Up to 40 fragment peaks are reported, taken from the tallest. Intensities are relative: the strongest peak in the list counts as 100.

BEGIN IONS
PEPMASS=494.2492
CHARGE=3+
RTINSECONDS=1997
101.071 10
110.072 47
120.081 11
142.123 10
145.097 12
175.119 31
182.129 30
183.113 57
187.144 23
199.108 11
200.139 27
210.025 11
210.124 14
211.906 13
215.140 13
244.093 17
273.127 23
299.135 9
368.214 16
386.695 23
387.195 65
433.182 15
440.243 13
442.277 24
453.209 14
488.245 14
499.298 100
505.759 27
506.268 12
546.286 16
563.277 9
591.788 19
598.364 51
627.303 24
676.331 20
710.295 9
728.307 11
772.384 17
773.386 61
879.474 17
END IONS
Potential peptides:
#1 QVAGDMGSHVGPGIR	99%
Calculated monoisotopic mass: 1479.7252 Da | Precursor error: +0.4 ppm | Matched intensity: 53% | Backbone bonds with an ion: 10 of 14 | Protein: Transmembrane protein 132A (Tmem132a, Q80WF4) | Order not fixed by the main ion series: Q1-V2, G7-S8, P12-I14
Assigned peaks: a1 = 101.07, immonium H = 110.07, y1 = 175.12, a2 = 200.14, b2-H2O = 210.12, AGD internal = 244.09, y7^2 = 368.21, b9-H2O^2 = 433.18, y9^2 = 440.24, y4 = 442.28, b5-H2O = 453.21, p-H2O^3 = 488.25, y5 = 499.30, y10^2 = 505.76, y11^2 = 563.28, y12^2 = 591.79, y6 = 598.36, y13^2 = 627.30, b8-H2O = 728.31, y9 = 879.47

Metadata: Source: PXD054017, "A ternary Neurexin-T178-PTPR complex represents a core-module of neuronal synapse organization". The study's record names Mus musculus and Rattus norvegicus. Conditions of this sample: genotype: T178B knockdown (shRNA); treatment: affinity purification with anti-PTPRS; method: Q Exactive HF-X, HCD top25. Enzyme: trypsin.